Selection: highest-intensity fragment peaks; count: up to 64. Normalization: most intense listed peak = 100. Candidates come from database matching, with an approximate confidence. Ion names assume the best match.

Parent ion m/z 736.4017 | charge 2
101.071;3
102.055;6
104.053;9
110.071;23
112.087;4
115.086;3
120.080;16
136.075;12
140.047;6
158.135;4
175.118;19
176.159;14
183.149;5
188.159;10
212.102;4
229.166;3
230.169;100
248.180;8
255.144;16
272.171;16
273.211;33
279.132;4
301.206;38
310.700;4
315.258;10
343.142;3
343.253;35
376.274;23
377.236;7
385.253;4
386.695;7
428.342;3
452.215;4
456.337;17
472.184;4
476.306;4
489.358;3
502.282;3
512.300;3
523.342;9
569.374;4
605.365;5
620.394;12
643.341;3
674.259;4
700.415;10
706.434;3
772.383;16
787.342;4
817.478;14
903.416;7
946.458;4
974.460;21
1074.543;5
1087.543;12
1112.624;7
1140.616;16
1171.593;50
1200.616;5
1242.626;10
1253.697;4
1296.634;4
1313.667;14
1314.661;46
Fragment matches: y1 +R at 175.118 | y2 +P at 272.171 | y3 +L at 385.253 | y5 +AL at 569.374 | y6 +M at 700.415 | y9 +NME at 1074.543 | y10 +P at 1171.593 | b1 +(tmt)-A at 301.206 | b3 +PN at 512.300 | b4 +M at 643.341 | b5 +E at 772.383 | b6 +M at 903.416 | b7 +A at 974.460 | b8 +L at 1087.543 | b9 +L at 1200.616 | y2-NH3 at 255.144 | a1 at 273.211 | a7 at 946.458 | internal PNM at 343.142 | internal PNME at 472.184 | internal PNMEMA at 674.259 | immonium E at 102.055 | immonium M at 104.053 | immonium R-NH3 at 112.087 | whole tag at 230.169
Peptide: (tmt)-APNMEMALLPR
Certainty: 99%
Modifications: a TMT 6/10/11-plex tag on the N-terminus
Calculated mass: 1470.7890 Da
Precursor mass error: -0.1 ppm
Matched intensity: 51%

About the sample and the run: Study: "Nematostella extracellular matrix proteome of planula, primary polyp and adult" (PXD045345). Sample from Nematostella vectensis. Sample conditions: material: decellularized mesoglea (extracellular matrix). The sample was digested using trypsin. Data acquired on Q Exactive.